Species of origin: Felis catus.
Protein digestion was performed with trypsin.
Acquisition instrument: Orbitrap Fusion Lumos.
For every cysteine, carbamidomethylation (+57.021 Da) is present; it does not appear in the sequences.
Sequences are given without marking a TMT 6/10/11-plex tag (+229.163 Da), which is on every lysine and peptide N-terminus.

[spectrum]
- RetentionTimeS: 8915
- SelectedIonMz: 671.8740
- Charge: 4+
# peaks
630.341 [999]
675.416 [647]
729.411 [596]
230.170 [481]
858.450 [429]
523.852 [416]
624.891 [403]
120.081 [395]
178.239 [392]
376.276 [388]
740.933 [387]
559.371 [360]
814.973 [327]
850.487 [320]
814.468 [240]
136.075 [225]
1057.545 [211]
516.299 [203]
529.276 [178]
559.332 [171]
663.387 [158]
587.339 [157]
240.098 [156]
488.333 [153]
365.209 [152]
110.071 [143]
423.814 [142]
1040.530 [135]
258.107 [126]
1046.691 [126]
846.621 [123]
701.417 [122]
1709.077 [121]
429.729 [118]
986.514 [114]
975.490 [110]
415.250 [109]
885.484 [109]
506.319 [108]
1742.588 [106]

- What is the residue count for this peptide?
  Residues: 18.

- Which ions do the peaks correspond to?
  376.276 y1+ +K | 846.621 y3+ +IK | 423.814 y3++ | 488.333 y4++ +E | 1046.691 y5+ +A | 523.852 y5++ | 559.371 y6++ +A | 624.891 y7++ +M | 675.416 y8++ +T | 740.933 y9++ +M | 814.468 y10++ +F | 415.250 b2+ +NA | 516.299 b3+ +T | 630.341 b4+ +N | 729.411 b5+ +V | 858.450 b6+ +E | 986.514 b7+ +Q | 1057.545 b8+ +A | 1040.530 b8-NH3+ | 701.417 a5+ | 240.098 EQ-H2O internal | 258.107 EQ internal | 120.081 F immonium | 230.170 intact tag | 814.973 y10++ iso1

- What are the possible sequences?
  NATNVEQAFMTMAAEIKK (confidence 0.99)

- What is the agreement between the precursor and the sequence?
  Theory gives m/z 671.8734; the error is then +0.9 ppm.

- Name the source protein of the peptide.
  small monomeric GTPase (SAP30BP, A0ABI8ARW6), residues 230 to 247.

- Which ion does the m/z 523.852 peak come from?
  m/z 523.852 is identified as y5++, representing the last 5 residues (AEIKK), charge 2+.

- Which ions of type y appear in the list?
  y1, y3, y4, y5, y6, y7, y8, y9 and y10.